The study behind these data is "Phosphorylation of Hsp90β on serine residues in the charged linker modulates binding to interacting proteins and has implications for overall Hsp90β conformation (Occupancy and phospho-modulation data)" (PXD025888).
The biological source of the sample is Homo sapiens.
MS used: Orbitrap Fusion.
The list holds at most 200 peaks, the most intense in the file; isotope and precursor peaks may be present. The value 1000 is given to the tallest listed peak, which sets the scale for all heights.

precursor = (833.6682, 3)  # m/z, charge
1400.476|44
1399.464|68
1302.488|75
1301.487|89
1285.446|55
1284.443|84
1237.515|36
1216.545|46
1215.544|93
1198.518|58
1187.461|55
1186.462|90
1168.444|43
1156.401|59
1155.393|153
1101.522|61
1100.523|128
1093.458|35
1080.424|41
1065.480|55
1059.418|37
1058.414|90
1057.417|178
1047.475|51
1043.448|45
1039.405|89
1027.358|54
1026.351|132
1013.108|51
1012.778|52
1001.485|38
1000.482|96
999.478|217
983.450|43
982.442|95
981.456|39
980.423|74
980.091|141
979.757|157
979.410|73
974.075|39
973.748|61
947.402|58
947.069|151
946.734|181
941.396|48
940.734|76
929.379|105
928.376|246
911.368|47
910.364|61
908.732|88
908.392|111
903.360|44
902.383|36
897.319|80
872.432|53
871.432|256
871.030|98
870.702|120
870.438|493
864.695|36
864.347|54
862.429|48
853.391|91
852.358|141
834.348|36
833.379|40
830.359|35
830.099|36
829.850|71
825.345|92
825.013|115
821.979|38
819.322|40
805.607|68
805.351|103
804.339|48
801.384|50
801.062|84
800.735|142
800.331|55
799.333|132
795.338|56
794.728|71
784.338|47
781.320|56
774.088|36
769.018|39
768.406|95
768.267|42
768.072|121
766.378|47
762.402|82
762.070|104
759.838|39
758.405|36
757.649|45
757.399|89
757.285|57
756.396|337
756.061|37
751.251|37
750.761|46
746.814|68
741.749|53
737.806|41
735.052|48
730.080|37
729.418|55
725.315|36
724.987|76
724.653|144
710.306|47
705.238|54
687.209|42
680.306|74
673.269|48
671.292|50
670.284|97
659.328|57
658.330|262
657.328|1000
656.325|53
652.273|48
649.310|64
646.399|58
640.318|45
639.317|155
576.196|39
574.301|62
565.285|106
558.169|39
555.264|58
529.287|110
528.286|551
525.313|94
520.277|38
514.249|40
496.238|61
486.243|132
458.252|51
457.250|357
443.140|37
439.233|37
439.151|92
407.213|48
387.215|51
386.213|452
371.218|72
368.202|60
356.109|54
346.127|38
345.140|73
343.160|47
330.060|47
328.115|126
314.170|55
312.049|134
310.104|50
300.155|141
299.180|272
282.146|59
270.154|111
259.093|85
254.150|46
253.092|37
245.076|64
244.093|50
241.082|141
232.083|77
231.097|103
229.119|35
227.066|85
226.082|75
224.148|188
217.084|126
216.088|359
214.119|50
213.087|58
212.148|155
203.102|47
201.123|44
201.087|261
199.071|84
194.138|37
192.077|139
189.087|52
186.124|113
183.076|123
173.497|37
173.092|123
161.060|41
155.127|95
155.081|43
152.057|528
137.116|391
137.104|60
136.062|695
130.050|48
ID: SK(+8.01)FDS(+79.97)DEEEEDTENVEAASSGK(+8.01) (prob. 0.99)
Chemical formula: C84[13C]12H148N21[15N]4O50P
Intensity explained: 54%
Cleavages seen: 19 of 21
Species: Homo sapiens
Identified fragments: 137.116 is y1-H2O, 155.127 is y1, 173.092 is internal-EA-CO, 183.076 is internal-EA-H2O, 186.124 is internal-NV-CO, 189.087 is internal-DT-CO, 194.138 is y2-H2O, 199.071 is internal-DT-H2O, 201.087 is internal-EA, 201.123 is internal-VE-CO, 203.102 is internal-TE-CO, 212.148 is y2, 213.087 is internal-TE-H2O, 214.119 is internal-NV, 217.084 is internal-DT, 224.148 is b2, 226.082 is internal-EN-H2O, 227.066 is internal-DE-H2O, 229.119 is internal-VE, 231.097 is internal-TE, 241.082 is internal-EE-H2O, 244.093 is internal-EN, 245.076 is internal-DE, 259.093 is internal-EE, 282.146 is internal-VEA-H2O, 299.180 is y3, 300.155 is internal-VEA, 328.115 is internal-EDT-H2O, 343.160 is internal-ENV, 345.140 is internal-TEN, 346.127 is internal-EDT, 368.202 is y4-H2O, 371.218 is b3, 386.213 is y4, 387.215 is y4 isotope, 439.233 is y5-H2O, 457.250 is y5, 458.252 is a4, 486.243 is b4, 528.286 is y6, 529.287 is y6 isotope, 555.264 is b5-H3PO4, 639.317 is y7-H2O, 640.318 is y7-H2O isotope, 657.328 is y7, 658.330 is y7 isotope, 659.328 is y7 2nd isotope, 670.284 is b6-H3PO4, 671.292 is b6-H3PO4 isotope, 741.749 is b12-H2O 2+, 750.761 is b12 2+, 751.251 is b12 2+ isotope, 756.396 is y8, 757.399 is y8 isotope, 758.405 is y8 2nd isotope, 768.267 is b6, 799.333 is b7-H3PO4, 800.331 is b7-H3PO4 isotope, 870.438 is y9, 871.432 is y9 isotope, 872.432 is y9 2nd isotope, 897.319 is b7, 928.376 is b8-H3PO4, 929.379 is b8-H3PO4 isotope, 999.478 is y10, 1000.482 is y10 isotope, 1001.485 is y10 2nd isotope, 1026.351 is b8, 1027.358 is b8 isotope, 1100.523 is y11, 1101.522 is y11 isotope, 1155.393 is b9, 1156.401 is b9 isotope, 1186.462 is b10-H3PO4, 1187.461 is b10-H3PO4 isotope, 1198.518 is y12-NH3, 1215.544 is y12, 1216.545 is y12 isotope, 1284.443 is b10, 1285.446 is b10 isotope, 1301.487 is b11-H3PO4, 1302.488 is b11-H3PO4 isotope, 1399.464 is b11, 1400.476 is b11 isotope